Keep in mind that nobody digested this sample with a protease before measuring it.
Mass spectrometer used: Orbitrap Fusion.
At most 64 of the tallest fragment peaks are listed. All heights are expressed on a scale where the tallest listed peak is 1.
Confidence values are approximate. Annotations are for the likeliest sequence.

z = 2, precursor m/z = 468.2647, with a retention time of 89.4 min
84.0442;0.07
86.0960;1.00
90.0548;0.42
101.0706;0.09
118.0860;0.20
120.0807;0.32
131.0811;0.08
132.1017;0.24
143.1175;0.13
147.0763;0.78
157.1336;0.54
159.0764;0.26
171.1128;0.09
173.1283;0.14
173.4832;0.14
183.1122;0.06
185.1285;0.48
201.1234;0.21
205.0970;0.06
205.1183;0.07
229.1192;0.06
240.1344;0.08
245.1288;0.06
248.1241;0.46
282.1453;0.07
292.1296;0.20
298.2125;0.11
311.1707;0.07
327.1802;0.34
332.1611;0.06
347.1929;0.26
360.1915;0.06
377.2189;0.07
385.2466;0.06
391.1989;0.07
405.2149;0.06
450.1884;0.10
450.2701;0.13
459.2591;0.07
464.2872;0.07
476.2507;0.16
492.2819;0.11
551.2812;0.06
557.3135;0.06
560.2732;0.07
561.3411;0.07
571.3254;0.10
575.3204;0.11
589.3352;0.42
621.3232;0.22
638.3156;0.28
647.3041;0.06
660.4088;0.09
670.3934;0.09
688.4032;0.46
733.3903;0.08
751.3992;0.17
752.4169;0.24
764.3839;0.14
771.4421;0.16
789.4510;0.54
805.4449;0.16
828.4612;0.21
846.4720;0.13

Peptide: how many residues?
10 residues long.

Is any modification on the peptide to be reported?
No, nothing to report.

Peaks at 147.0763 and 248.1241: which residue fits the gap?
Gap 101.0478: threonine (T), residue mass 101.0477.

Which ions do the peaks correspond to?
90.05  y(1) +A
147.08  y(2) +G
248.12  y(3) +T
347.19  y(4) +V
551.28  y(6) +GF
638.32  y(7) +S
751.40  y(8) +L
185.13  b(2) +AL
298.21  b(3) +L
385.25  b(4) +S
589.34  b(6) +GF
688.40  b(7) +V
789.45  b(8) +T
846.47  b(9) +G
476.25  y(5)-H2O
733.39  y(8)-H2O
571.33  b(6)-H2O
670.39  b(7)-H2O
771.44  b(8)-H2O
828.46  b(9)-H2O
157.13  a(2)
561.34  a(6)
660.41  a(7)
459.26  prec-H2O++
131.08  internal TG-CO
159.08  internal TG
173.13  internal LS-CO
183.11  internal LS-H2O
201.12  internal LS
205.10  internal GF
292.13  internal SGF
391.20  internal SGFV
405.21  internal LSGF
86.10  immonium L/I
120.08  immonium F

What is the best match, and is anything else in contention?
1) ALLSGFVTGA, 99%

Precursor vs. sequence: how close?
The mass error is +2.6 ppm, as the calculated m/z is 468.2635.

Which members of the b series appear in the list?
b2, b3, b4, b6, b7, b8 and b9.